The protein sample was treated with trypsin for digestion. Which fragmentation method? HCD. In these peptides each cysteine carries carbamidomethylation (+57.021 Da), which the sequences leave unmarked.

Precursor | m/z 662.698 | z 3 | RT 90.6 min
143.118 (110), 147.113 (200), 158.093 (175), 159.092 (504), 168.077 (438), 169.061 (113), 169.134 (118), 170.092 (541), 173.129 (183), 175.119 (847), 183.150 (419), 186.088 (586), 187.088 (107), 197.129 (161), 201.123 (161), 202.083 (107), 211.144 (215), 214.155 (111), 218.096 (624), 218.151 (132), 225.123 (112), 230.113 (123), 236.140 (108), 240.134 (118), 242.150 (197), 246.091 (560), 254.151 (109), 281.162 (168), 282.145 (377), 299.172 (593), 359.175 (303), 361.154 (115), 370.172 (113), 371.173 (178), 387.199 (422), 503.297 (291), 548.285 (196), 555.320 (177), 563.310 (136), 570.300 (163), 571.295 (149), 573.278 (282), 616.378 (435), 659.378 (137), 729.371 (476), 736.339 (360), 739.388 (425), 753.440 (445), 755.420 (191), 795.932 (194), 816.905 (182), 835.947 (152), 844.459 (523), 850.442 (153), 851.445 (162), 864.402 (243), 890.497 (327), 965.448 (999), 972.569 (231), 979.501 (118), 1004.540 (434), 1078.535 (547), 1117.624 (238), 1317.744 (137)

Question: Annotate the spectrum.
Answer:
158.093 a2
168.077 b2-H2O
169.061 b2-NH3
173.129 int. SL-CO
175.119 y1
183.150 int. IP-CO
186.088 b2
201.123 int. SL
211.144 int. IP
242.150 int. GLA
281.162 b3-H2O
282.145 b3-NH3
299.172 b3
361.154 int. LCS
371.173 int. PLC
503.297 y5
563.310 y15^3
571.295 int. PLCSL
616.378 y6
659.378 y12^2
739.388 y13^2
753.440 y7
795.932 y14^2
835.947 y15-NH3^2
844.459 y15^2
851.445 b8-H2O
890.497 y8
1004.540 y9
1117.624 y10
1317.744 y12

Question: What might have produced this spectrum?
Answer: QGIPLCSLINHHLSGLAR
Certainty: firm